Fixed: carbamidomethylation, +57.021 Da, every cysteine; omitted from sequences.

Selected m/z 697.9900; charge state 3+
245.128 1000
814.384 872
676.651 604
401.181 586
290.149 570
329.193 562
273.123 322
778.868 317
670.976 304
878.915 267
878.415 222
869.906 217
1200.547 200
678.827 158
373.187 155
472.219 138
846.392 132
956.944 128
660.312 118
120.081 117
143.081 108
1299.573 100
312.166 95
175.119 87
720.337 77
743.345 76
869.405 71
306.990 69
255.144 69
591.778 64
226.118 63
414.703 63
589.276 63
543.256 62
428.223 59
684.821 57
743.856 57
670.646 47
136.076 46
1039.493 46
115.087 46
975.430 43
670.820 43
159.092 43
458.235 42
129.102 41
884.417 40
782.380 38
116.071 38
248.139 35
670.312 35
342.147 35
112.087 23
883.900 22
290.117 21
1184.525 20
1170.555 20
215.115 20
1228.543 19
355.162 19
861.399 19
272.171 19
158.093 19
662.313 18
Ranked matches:
1) [Acetyl]-M[Oxidation]FQAAERPQEWAMEGPR - highly likely
Calculated mass: 2090.9302 Da; Explained intensity: 65%; Cleavages seen: 14 of 16
Peaks accounted for:
- 112.087: imm. R-NH3
- 115.087: int AA-CO
- 120.081: imm. F
- 143.081: int AA
- 158.093: y1-NH3
- 159.092: imm. W
- 175.119: y1
- 226.118: int PQ
- 255.144: y2-NH3
- 272.171: y2
- 273.123: b2-CH4SO
- 312.166: y3-NH3
- 329.193: y3
- 355.162: int PQE
- 401.181: b3-CH4SO
- 428.223: int AAER
- 458.235: y4
- 472.219: b4-CH4SO
- 543.256: y14 3+
- 589.276: y5
- 660.312: y6
- 670.312: y11-NH3 2+
- 676.651: p-CH4SO 3+
- 678.827: y11 2+
- 743.345: y12 2+
- 778.868: y13 2+
- 814.384: y14 2+
- 846.392: y7
- 869.405: y15-H2O 2+
- 869.906: y15-NH3 2+
- 878.415: y15 2+
- 878.915: y15 2+ 13C
- 975.430: y8
- 1200.547: y10
- 1228.543: b10-H2O

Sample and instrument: Taxon: Homo sapiens. Proteins were cut into peptides with trypsin. The fragments were produced by HCD.